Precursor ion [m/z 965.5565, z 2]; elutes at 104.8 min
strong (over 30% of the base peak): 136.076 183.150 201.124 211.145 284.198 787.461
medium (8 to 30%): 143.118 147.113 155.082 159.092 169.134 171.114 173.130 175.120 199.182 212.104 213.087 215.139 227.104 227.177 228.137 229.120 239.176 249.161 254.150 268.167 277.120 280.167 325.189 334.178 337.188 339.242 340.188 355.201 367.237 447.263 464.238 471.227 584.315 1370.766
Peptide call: GIIIYPEIMLPLISTEK - high, 90%
Theoretical neutral mass: 1929.0897 Da | Error: +4.5 ppm | Share of listed intensity explained: 41% | Backbone bonds with an ion: 6 of 16 | Organism: Kuenenia stuttgartiensis
Explained peaks:
immonium Y 136.076
a2 143.118
y1 147.113
b2 171.114
b3 284.198
internal-PEI 340.188
y4 464.238
internal-PEIM 471.227
internal-PEIML 584.315
y7 787.461
y12 1370.766

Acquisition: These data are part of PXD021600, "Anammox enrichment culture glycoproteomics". The study covers Candidatus Kuenenia stuttgartensis and Candidatus Brocadia sapporoensis. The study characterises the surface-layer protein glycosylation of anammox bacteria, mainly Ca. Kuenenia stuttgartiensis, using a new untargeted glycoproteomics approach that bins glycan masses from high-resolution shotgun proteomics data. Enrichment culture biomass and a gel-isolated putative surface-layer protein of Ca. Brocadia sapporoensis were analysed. Conditions of this sample: material: enrichment culture biomass. The proteins were cleaved with trypsin. Acquired on Q Exactive with HCD.